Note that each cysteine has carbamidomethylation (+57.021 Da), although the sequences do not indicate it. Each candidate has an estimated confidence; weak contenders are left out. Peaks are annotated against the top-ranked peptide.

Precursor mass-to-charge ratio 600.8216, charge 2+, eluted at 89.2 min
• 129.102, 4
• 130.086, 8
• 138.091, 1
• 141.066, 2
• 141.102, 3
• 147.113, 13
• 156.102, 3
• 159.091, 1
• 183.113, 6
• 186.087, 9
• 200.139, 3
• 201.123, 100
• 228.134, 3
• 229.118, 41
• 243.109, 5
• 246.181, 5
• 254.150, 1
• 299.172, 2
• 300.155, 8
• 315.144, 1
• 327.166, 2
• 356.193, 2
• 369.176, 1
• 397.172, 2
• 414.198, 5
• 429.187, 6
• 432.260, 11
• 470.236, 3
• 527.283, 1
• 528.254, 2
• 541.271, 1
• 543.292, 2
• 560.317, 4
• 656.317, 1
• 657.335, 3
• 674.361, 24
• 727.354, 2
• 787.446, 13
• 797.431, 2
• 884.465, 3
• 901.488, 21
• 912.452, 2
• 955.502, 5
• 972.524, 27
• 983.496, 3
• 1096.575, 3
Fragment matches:
y1: 147.11
y2: 246.18
y3: 432.26
y4: 560.32
y5: 674.36
y6: 787.45
y7: 901.49
y8: 972.52
b2: 229.12
b3: 300.16
b4: 414.20
b5: 527.28
y1-H2O: 129.10
y1-NH3: 130.09
y4-NH3: 543.29
y5-NH3: 657.34
y7-NH3: 884.47
y8-NH3: 955.50
b4-NH3: 397.17
a2: 201.12
internal AN: 186.09
internal NI-CO: 200.14
internal NI: 228.13
internal NQ: 243.11
internal LAN: 299.17
internal QW: 315.14
internal INQ: 356.19
internal NQW: 429.19
internal NINQ: 470.24
internal NQWV: 528.25
W immonium: 159.09
Sequence: DLANINQWVK [99%]
Theoretical neutral mass: 1199.6299 Da
Mass error: -1.0 ppm
Share of listed intensity explained: 91%
Bond coverage: 8 of 9
Species: Homo sapiens
Neutral mass: 1199.629 Da
Residues whose order the peaks leave open: D1-L2

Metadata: Species sampled: Homo sapiens. Recorded for this sample: extract: depleted plasma, basic reversed-phase peptide fraction; fraction: 7. Fragmentation was carried out by HCD.